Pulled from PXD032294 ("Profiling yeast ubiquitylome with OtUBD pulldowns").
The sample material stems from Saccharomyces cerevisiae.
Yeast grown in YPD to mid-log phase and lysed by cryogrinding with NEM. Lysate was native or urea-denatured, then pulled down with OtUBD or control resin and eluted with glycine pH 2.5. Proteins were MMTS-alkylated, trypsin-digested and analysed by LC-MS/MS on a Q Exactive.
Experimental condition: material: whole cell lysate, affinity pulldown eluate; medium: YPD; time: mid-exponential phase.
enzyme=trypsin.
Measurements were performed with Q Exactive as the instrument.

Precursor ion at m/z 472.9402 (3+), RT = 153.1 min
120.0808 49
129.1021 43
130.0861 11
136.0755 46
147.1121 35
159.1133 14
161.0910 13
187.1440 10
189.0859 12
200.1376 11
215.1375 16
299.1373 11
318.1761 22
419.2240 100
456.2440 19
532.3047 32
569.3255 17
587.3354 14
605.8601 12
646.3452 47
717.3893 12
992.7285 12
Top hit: TSLITALANITGNK (confidence 99%)
Precursor mass error: +0.3 ppm
Source protein: Midasin (MDN1, Q12019)
Neutral mass: 1415.799 Da
Assigned peaks:
- y1-H2O, 129.1021
- y1-NH3, 130.0861
- y1, 147.1121
- a2, 161.0910
- int. IT-CO, 187.1440
- b2, 189.0859
- int. IT, 215.1375
- y3, 318.1761
- y4, 419.2240
- y5, 532.3047
- b6-H2O, 569.3255
- b6, 587.3354
- y12-H2O(2+), 605.8601
- y6, 646.3452
- y7, 717.3893